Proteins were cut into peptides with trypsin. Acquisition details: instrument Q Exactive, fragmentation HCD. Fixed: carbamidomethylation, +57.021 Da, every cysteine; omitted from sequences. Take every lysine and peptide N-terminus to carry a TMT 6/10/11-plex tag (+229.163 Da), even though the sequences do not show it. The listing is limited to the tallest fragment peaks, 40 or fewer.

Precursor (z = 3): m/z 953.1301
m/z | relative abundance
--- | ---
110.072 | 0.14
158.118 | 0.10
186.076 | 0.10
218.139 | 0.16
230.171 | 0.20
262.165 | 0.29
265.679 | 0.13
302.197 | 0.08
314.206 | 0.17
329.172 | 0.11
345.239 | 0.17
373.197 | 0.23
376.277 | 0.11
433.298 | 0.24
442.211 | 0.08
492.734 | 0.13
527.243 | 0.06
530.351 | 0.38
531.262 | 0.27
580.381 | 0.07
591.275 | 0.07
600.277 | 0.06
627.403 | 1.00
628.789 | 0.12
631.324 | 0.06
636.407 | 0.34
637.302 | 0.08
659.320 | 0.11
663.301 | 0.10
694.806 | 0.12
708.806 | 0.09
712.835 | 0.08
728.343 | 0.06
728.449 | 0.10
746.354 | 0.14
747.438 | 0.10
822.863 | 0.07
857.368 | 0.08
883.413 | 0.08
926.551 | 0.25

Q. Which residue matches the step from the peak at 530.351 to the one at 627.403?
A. The gap is 97.052, which matches proline (P), residue mass 97.053.

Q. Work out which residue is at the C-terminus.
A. That is lysine (K).

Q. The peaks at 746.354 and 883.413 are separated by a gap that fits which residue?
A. It works out to 137.059, which fits histidine (H) (residue mass 137.059).

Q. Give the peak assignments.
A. {"y1": 376.277, "y2": 433.298, "y3": 530.351, "y3^2": 265.679, "y4": 627.403, "y4^2": 314.206, "y5": 728.449, "y7": 926.551, "b3": 531.262, "b5": 659.320, "b6": 746.354, "b7": 883.413, "b7^2": 442.211, "b8^2": 492.734, "b10^2": 600.277, "b11^2": 628.789, "b12^2": 708.806, "b14^2": 822.863, "b6-18": 728.343, "b9-18^2": 527.243, "b10-18^2": 591.275, "b15-18^2": 857.368, "a5": 631.324, "immonium H": 110.072, "tag ion": 230.171}

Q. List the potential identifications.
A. {"EGDGASHTSQGCVESAEPTTPPGK": 0.99}

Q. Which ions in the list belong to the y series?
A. y1, y2, y3, y4, y5 and y7.